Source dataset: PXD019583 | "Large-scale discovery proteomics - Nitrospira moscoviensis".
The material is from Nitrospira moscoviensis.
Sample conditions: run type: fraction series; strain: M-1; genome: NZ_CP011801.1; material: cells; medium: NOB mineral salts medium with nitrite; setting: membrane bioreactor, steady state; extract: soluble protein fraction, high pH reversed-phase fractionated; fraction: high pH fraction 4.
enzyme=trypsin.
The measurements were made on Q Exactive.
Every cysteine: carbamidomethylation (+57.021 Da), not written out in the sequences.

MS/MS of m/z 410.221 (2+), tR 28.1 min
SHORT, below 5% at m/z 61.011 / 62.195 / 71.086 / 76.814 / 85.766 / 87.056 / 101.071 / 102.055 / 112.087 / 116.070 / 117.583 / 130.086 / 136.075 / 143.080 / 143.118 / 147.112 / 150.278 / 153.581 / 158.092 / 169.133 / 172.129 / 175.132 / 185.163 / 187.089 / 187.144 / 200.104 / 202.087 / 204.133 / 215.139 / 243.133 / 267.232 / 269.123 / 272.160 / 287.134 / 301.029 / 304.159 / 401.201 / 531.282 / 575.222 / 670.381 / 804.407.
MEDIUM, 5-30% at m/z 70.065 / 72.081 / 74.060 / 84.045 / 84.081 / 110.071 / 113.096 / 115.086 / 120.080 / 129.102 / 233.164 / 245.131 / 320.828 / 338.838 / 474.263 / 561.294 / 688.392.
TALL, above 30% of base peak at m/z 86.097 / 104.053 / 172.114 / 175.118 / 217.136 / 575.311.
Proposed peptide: MITGLER (0.99)
PTMs: none | Chemical formula: C34H62N10O11S | Calculated mass: 818.4320 Da | Matched intensity: 60% | Precursor neutral mass: 818.427 Da | Order not fixed by the main ion series: G4-L5
Annotation: 217.14 a2, 86.10 imm. L/I, 575.31 y5, 104.05 imm. M, 175.12 y1, 474.26 y4, 245.13 b2, 688.39 y6, 74.06 imm. T, 84.05 imm. E-H2O, 287.13 y2-NH3, 112.09 imm. R-NH3, 272.16 internal-ITG, 304.16 y2, 158.09 y1-NH3, 215.14 internal-IT, 187.14 internal-IT-CO, 670.38 y6-H2O, 102.06 imm. E, 401.20 internal-TGLE, 243.13 internal-LE